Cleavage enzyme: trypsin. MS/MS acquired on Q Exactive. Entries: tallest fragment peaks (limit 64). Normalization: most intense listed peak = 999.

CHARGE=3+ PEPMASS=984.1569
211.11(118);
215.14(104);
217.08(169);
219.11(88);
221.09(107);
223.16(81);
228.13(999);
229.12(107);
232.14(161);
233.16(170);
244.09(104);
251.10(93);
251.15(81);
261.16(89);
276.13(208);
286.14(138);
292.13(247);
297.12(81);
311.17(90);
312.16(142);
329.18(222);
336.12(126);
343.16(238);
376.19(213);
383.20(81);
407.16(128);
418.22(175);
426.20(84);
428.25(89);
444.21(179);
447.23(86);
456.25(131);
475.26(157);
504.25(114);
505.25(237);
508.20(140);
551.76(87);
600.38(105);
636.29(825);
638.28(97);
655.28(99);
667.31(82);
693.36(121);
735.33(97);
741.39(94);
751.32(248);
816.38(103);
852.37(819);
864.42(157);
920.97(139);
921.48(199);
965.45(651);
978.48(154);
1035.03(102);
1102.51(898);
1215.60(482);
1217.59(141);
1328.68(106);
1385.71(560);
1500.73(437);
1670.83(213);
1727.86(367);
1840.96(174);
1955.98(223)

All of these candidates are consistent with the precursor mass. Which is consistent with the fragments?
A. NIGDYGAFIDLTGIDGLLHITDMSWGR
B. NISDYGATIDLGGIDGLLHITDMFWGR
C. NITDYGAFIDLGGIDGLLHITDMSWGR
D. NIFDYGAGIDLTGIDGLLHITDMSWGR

It's C: NITDYGAFIDLGGIDGLLHITDMSWGR. Matched ions (b and y): 16 for A, 3 for B, 26 for C and 16 for D.

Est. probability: 0.99
Identified fragments: 232.14 [y2] | 418.22 [y3] | 505.25 [y4] | 636.29 [y5] | 751.32 [y6] | 852.37 [y7] | 965.45 [y8] | 1102.51 [y9] | 551.76 [y9++] | 1215.60 [y10] | 1328.68 [y11] | 1385.71 [y12] | 693.36 [y12++] | 1500.73 [y13] | 1670.83 [y15] | 1727.86 [y16] | 864.42 [y16++] | 1840.96 [y17] | 920.97 [y17++] | 1955.98 [y18] | 978.48 [y18++] | 1035.03 [y19++] | 228.13 [b2] | 329.18 [b3] | 444.21 [b4] | 735.33 [b7] | 211.11 [b2-NH3] | 311.17 [b3-H2O] | 312.16 [b3-NH3] | 426.20 [b4-H2O] | 215.14 [internal IT] | 217.08 [internal TD] | 219.11 [internal AF] | 221.09 [internal YG] | 223.16 [internal LH-CO] | 229.12 [internal ID] | 233.16 [internal FI-CO] | 251.15 [internal LH] | 261.16 [internal FI] | 276.13 [internal GAF] | 286.14 [internal DLG] | 292.13 [internal YGA] | 336.12 [internal DYG] | 343.16 [internal DLGG] | 376.19 [internal FID] | 407.16 [internal DYGA] | 447.23 [internal AFID] | 921.48 [y17++ iso1]